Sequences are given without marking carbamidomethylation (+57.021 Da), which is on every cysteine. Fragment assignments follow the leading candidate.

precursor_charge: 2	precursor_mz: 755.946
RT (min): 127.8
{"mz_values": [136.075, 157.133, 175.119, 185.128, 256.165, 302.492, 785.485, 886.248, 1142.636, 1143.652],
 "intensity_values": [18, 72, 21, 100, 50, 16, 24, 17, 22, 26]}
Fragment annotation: y1 at 175.119 | y7 at 785.485 | y10 at 1142.636 | b2 at 185.128 | b3 at 256.165 | a2 at 157.133
Proposed peptide: AIALDELAIEILAR (strong)
Molecular formula: C68H119N17O21
Matched intensity: 79%
Backbone bonds with an ion: 5 of 13
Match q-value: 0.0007
Neutral mass: 1509.877 Da
Order not fixed by the main ion series: A1-I2, D5-L7, A8-A13

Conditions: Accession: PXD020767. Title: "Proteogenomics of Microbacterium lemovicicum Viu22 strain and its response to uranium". Derived from Microbacterium sp. LEw-1055. The sample: strain: Viu22. The enzyme used for digestion was trypsin. The peptides were measured on Q Exactive HF.